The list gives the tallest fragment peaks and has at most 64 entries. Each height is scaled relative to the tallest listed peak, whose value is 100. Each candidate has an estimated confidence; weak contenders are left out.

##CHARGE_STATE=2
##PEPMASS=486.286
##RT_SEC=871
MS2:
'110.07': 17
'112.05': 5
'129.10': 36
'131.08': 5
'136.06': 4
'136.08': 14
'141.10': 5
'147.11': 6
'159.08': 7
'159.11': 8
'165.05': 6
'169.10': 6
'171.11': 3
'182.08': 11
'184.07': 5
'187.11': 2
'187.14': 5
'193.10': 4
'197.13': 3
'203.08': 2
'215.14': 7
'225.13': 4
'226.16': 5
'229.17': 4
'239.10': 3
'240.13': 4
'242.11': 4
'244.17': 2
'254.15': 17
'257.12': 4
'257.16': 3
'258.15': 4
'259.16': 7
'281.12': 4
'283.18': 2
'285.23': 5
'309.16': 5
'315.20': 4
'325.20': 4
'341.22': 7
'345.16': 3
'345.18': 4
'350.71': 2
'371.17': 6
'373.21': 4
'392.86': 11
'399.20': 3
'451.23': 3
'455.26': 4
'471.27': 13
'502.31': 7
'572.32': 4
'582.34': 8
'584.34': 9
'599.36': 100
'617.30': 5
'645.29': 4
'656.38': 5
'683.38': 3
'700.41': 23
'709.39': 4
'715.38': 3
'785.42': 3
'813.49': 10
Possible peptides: {"GTLTPARQK": "almost certain, 99%"}
Modified residues: none | Formula: C41H74N14O13 | Calculated mass: 970.5560 Da | Share of listed intensity explained: 54% | Bond coverage: 5 of 8 | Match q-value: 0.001 | From protein: Phosphomannomutase 1 (PMM1, Q92871) | Species: Homo sapiens
Peak labels: 129.10 y1-18 | 131.08 a2 | 141.10 int. PA-28 | 147.11 y1 | 159.08 b2 | 169.10 int. PA | 187.14 int. TL-28 | 197.13 int. TL-18 | 215.14 int. TL | 244.17 a3 | 254.15 b3-18 | 257.16 y2-18 | 258.15 y2-17 | 325.20 int. PAR | 350.71 y6(2+) | 373.21 b4 | 502.31 y4 | 582.34 y5-17 | 599.36 y5 | 683.38 y6-17 | 700.41 y6 | 813.49 y7

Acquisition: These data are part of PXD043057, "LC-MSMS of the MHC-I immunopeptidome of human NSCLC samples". The sample was obtained from Homo sapiens. Sample conditions: material: lung tumor tissue; clinical group: non-small cell lung carcinoma; extract: MHC class I immunoprecipitation (W6/32), eluted peptides. No protease was used to prepare these peptides. Instrument = orbitrap.